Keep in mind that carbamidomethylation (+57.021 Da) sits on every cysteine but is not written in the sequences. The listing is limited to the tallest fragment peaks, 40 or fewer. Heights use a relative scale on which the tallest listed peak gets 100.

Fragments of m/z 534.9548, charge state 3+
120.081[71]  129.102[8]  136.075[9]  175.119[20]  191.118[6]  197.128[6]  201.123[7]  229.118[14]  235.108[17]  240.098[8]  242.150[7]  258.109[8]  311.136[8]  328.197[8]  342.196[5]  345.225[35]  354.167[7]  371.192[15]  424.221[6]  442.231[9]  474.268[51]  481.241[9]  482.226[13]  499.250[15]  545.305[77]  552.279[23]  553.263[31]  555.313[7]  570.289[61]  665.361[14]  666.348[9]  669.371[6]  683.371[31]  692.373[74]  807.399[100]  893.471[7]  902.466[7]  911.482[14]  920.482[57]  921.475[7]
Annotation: [(120.081, "immonium F"), (175.119, "y1"), (201.123, "int(LD-CO)"), (229.118, "int(LD)"), (240.098, "int(EQ-H2O)"), (242.150, "b2"), (258.109, "int(EQ)"), (328.197, "y3-NH3"), (345.225, "y3"), (354.167, "b3-NH3"), (371.192, "b3"), (442.231, "int(LEQA)"), (474.268, "y4"), (481.241, "b4-H2O"), (482.226, "b4-NH3"), (499.250, "b4"), (545.305, "y5"), (552.279, "b5-H2O"), (553.263, "b5-NH3"), (570.289, "b5"), (665.361, "b6-H2O"), (666.348, "b6-NH3"), (683.371, "b6"), (692.373, "y6"), (807.399, "y7"), (893.471, "b8-H2O"), (902.466, "y8-H2O"), (911.482, "b8"), (920.482, "y8")]
Best hit: QLEQAILDFAEGLR
Conf.: confident
PTMs: none
Chemical formula: C71H115N19O23
Mass error: +0.8 ppm
Intensity explained: 90%
Order not shown by the fragments: Q1-L2, G12-L13

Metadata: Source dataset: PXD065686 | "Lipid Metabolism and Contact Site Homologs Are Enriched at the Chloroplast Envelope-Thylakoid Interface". The sample comes from Lathyrus oleraceus. Recorded for this sample: material: chloroplast membrane fraction; extract: sucrose gradient membrane fraction, in-gel tryptic digest. Enzyme used for proteolysis: trypsin. The instrument in this experiment was Orbitrap Eclipse.